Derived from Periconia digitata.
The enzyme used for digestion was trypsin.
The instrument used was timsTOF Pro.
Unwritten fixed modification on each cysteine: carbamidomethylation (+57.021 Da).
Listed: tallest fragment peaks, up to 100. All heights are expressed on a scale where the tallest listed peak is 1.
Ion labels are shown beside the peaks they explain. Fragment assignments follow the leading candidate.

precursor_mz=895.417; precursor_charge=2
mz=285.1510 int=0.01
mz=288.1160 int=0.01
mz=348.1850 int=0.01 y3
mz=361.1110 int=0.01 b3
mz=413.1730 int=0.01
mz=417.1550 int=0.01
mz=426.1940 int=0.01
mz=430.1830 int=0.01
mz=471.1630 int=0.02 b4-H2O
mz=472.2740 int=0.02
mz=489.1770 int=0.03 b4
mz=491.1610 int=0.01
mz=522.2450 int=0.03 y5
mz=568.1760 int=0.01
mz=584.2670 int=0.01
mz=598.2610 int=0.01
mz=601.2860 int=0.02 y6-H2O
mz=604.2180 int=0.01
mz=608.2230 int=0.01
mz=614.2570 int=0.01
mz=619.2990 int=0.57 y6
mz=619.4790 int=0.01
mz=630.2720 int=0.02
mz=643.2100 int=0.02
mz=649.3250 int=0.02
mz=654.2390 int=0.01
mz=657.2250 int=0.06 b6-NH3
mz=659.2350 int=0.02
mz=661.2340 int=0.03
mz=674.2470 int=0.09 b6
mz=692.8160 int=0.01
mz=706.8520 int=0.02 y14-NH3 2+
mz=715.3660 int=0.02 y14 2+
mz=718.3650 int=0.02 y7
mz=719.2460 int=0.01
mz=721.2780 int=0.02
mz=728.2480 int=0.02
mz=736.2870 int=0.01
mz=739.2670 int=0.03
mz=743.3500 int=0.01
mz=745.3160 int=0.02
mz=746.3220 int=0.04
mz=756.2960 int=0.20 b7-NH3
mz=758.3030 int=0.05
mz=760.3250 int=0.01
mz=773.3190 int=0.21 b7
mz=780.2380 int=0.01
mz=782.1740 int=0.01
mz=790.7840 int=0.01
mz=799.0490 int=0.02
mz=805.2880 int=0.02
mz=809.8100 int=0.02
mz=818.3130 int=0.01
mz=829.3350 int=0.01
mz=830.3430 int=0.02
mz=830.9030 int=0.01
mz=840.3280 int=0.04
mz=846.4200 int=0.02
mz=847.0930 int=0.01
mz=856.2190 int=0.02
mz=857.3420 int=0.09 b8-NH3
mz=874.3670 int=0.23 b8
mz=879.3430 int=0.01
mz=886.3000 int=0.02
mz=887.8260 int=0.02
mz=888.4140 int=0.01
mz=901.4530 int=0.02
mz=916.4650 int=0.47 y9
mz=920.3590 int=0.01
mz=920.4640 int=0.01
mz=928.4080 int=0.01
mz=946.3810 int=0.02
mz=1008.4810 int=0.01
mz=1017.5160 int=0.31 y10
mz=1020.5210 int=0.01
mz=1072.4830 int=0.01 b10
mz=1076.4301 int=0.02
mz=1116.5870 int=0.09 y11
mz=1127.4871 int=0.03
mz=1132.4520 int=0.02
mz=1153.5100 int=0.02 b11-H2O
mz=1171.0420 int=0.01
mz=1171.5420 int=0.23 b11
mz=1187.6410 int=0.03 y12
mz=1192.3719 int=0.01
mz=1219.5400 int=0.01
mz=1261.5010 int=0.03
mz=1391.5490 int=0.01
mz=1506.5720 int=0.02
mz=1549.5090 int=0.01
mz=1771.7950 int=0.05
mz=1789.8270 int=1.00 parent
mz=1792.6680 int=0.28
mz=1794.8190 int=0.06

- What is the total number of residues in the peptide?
  Residue count: 17.

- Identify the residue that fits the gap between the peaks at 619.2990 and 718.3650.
  Subtraction gives 99.0660, which matches the residue mass of valine (V) (99.0684).

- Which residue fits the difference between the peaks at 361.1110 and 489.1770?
  A residue mass of 128.0586, that of glutamine (Q), matches the observed gap of 128.0660.

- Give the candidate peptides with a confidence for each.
  MNDQNAVTPTVPSSSNK (99%)

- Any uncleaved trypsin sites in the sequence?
  None present.

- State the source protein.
  sterol 3beta-glucosyltransferase (PDIGIT_LOCUS8038, A0A9W4UIL3), residues 458 to 474.

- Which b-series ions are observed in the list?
  b3, b4, b6, b7, b8, b10 and b11.

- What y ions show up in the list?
  y3, y5, y6, y7, y9, y10, y11, y12 and y14.